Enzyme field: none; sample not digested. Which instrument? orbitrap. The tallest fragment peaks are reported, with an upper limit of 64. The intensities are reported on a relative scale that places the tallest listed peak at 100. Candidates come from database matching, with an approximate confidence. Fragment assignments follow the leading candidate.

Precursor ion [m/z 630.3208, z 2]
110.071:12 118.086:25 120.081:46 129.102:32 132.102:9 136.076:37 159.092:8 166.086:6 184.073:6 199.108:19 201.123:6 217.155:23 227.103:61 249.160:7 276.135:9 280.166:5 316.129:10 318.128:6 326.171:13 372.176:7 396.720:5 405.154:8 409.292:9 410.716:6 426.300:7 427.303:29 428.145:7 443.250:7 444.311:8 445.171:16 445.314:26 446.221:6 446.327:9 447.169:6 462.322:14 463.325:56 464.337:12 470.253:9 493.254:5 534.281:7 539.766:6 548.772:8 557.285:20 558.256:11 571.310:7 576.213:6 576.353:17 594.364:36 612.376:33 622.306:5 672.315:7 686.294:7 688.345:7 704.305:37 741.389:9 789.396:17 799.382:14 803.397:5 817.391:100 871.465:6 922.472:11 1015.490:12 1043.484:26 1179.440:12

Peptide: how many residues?
It contains 10 residues.

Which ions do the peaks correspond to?
y1 = 118.086, Imm-W = 159.092, y2 = 217.155, PEV internal = 326.171, EEL internal = 372.176, y4 = 443.250, WEE internal = 445.171, b3 = 446.221, MWE internal = 447.169, WEEL internal = 558.256, MWEE internal = 576.213, b5-H2O = 686.294, b5 = 704.305, a6 = 789.396, b6-H2O = 799.382, b6 = 817.391, a8 = 1015.490, b8 = 1043.484

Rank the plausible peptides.
KMWEELPEVV, very strong